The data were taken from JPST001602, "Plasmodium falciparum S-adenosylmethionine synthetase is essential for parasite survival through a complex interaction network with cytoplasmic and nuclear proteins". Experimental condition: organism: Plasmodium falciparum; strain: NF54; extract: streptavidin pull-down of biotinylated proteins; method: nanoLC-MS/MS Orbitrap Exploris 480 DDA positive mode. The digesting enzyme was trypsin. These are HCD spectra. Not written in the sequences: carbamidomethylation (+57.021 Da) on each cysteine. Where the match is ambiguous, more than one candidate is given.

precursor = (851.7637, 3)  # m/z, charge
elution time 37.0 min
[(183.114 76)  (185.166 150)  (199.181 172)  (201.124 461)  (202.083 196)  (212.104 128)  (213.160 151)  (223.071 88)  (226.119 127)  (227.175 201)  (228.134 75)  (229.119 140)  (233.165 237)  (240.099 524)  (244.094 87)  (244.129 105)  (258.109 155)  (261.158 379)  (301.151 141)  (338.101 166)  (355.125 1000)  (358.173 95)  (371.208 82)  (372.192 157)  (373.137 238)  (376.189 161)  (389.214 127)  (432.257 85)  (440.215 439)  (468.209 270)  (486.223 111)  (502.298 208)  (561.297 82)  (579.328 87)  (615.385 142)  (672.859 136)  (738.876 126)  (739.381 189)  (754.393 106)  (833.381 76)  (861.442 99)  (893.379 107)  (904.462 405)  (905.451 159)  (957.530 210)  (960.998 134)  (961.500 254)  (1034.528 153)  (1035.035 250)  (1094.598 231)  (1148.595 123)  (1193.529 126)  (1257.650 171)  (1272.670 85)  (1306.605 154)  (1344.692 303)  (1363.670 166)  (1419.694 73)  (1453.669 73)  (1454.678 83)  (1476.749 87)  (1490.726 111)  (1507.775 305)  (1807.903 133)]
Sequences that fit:
- EQDIFISNVYSYHNLDILQNK (confidence 0.99)
Elemental formula: C115H173N29O37; Calculated mass: 2552.2547 Da; Error: +5.7 ppm; Intensity explained: 70%; Bonds covered: 14 of 20; Observed mass: 2552.269 Da
Peak annotations: internal IS-H2O at 183.114, internal IL-CO at 199.181, internal IS at 201.124, internal SN at 202.083, internal IL at 227.175, internal NL at 228.134, internal DI at 229.119, b2-H2O at 240.099, internal QD at 244.094, y2-NH3 at 244.129, b2 at 258.109, y2 at 261.158, internal SNV at 301.151, b3-H2O at 355.125, y3-NH3 at 372.192, b3 at 373.137, internal DIF at 376.189, y3 at 389.214, b4-H2O at 468.209, b4 at 486.223, y4 at 502.298, y5 at 615.385, y11++ at 672.859, y12++ at 754.393, y15++ at 904.462, y8 at 957.530, y16++ at 960.998, y16++ isotope at 961.500, y17++ at 1034.528, y17++ isotope at 1035.035, y9 at 1094.598, y19++ at 1148.595, y10 at 1257.650, y11 at 1344.692, y12-NH3 at 1490.726, y12 at 1507.775, y15 at 1807.903